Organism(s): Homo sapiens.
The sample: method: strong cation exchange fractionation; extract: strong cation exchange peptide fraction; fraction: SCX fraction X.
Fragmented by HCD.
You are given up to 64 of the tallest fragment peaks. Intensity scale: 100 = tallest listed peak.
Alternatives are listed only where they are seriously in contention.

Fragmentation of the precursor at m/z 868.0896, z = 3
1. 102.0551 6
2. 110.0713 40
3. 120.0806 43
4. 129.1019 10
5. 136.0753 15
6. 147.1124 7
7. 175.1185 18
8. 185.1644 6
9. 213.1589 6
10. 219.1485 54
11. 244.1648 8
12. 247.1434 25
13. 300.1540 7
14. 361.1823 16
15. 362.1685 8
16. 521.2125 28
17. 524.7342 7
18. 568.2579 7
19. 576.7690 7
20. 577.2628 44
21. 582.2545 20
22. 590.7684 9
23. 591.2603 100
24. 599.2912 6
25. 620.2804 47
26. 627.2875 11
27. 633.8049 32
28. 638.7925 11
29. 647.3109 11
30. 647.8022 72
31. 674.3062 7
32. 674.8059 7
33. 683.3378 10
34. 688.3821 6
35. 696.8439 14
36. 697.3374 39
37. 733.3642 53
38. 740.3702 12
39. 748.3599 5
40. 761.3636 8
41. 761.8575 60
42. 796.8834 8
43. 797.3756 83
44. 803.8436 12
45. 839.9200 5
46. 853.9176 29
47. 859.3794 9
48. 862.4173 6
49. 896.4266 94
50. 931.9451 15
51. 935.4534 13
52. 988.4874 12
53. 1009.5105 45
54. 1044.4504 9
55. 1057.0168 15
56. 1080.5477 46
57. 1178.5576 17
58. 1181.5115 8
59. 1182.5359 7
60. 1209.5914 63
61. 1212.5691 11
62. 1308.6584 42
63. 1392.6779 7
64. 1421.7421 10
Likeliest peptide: FVN(+0.98)QHLC(+57.02)GSHLVEALYLVC(+57.02)GER, 80%; else FVNQ(+0.98)HLC(+57.02)GSHLVEALYLVC(+57.02)GER, 20%
The site of the modification is ambiguous.
Neutral mass: 2601.247 Da
Fragment matches, assuming the first: 175.1185 [y1 +R] | 361.1823 [y3 +GE] | 521.2125 [y4 +C(+57.02)] | 620.2804 [y5 +V] | 733.3642 [y6 +L] | 896.4266 [y7 +Y] | 1009.5105 [y8 +L] | 1080.5477 [y9 +A] | 1209.5914 [y10 +E] | 1308.6584 [y11 +V] | 1421.7421 [y12 +L] | 931.9451 [y16^2+] | 988.4874 [y17^2+ +L] | 1057.0168 [y18^2+ +H] | 1178.5576 [y20^2+ +N(+0.98)Q] | 247.1434 [b2 +FV] | 362.1685 [b3 +N(+0.98)] | 627.2875 [b5 +QH] | 740.3702 [b6 +L] | 1044.4504 [b9 +C(+57.02)GS] | 1181.5115 [b10 +H] | 591.2603 [b10^2+] | 647.8022 [b11^2+ +L] | 697.3374 [b12^2+ +V] | 761.8575 [b13^2+ +E] | 797.3756 [b14^2+ +A] | 853.9176 [b15^2+ +L] | 935.4534 [b16^2+ +Y] | 582.2545 [b10-H2O^2+] | 638.7925 [b11-H2O^2+] | 219.1485 [a2] | 599.2912 [a5] | 862.4173 [prec-NH3^3+] | 185.1644 [int LV-CO] | 213.1589 [int LV] | 300.1540 [int VEA] | 102.0551 [imm(E)] | 110.0713 [imm(H)] | 120.0806 [imm(F)] | 136.0753 [imm(Y)]